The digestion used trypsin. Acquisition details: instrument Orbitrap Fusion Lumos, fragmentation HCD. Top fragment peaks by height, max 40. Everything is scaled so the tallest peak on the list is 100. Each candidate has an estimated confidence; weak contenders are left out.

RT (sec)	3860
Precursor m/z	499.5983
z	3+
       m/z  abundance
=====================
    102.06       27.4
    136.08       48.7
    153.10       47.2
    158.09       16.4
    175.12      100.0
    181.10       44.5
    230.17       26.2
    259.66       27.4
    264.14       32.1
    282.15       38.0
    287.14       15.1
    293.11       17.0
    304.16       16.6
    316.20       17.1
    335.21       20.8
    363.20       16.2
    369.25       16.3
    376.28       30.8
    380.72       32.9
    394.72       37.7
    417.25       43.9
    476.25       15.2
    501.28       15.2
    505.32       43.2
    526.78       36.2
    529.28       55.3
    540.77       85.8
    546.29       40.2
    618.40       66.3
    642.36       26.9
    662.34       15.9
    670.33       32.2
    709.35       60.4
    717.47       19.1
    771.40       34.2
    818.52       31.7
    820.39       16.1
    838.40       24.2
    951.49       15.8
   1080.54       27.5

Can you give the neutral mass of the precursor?
1495.773 Da; that is (m/z − 1.00728) times 3.

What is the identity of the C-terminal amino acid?
R = arginine.

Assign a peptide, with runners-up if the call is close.
[TMT6plex]-RC[Carbamidomethyl]LEYEIER
Estimated confidence: high, 99%

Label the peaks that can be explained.
175.12 y1 +R, 304.16 y2 +E, 417.25 y3 +I, 546.29 y4 +E, 709.35 y5 +Y, 838.40 y6 +E, 394.72 b4++, 476.25 b5++ +Y, 1080.54 b6 +E, 540.77 b6++, 158.09 y1-NH3, 287.14 y2-NH3, 820.39 y6-H2O, 529.28 b2-NH3, 642.36 b3-NH3, 771.40 b4-NH3, 293.11 int(EY), 102.06 imm E, 136.08 imm Y, 230.17 whole tag

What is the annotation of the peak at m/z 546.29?
What appears at m/z 546.29 is y4, namely the last 4 residues (EIER), charge 1+.

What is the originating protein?
Aspartyl/glutamyl-tRNA(Asn/Gln) amidotransferase subunit B (gatB, B8FP47), residues 232 to 240.

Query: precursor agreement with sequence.
From the calculated m/z, 499.5958, an error of +5.0 ppm follows.